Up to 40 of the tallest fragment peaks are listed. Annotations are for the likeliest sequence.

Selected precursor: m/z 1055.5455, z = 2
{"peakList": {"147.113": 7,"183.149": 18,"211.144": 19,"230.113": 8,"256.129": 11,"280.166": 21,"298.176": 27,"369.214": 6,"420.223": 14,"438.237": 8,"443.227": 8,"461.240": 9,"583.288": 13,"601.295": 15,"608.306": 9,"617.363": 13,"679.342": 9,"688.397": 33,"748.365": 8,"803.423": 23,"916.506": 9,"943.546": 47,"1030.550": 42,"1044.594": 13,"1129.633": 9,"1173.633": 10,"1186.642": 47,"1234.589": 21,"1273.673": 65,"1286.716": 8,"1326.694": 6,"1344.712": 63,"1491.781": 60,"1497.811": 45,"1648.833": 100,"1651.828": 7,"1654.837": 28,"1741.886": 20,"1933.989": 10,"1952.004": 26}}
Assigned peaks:
y1+ +K 147.113
y6+ 617.363
y7+ +A 688.397
y8+ +D 803.423
y9+ +I 916.506
y10+ +N 1030.550
y11+ +V 1129.633
y12+ +G 1186.642
y13+ +S 1273.673
y14+ +A 1344.712
y15+ +F 1491.781
y16+ +Y 1654.837
y17+ +S 1741.886
y19+ +PL 1952.004
b3+ +SAP 256.129
b4+ +L 369.214
y14-H2O+ 1326.694
y19-H2O+ 1933.989
b5-H2O+ 438.237
b6-H2O+ 601.295
b7-H2O+ 748.365
internal PL-CO 183.149
internal PL 211.144
internal PLS-H2O 280.166
internal PLS 298.176
internal PLSY 461.240
internal PLSYF 608.306
internal PLSYFA 679.342
Candidate: SAPLSYFASGVNIDAGNSLVK 99%
Mods: none
Chemical formula: C94H148N24O31
Monoisotopic mass: 2109.0742 Da
Precursor mass error: +1.0 ppm
Cleavages seen: 15 of 20
Source protein: Trifunctional purine biosynthetic protein adenosine-3 (NEMVEDRAFT_v1g114087, A7SD96)
Protein positions: 433-453
Neutral mass: 2109.076 Da

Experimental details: Derived from Nematostella vectensis. Proteins were cut into peptides with trypsin. Source instrument: Q Exactive. Multiply charged fragments may be listed at their singly charged m/z, since the data were charge-deconvoluted.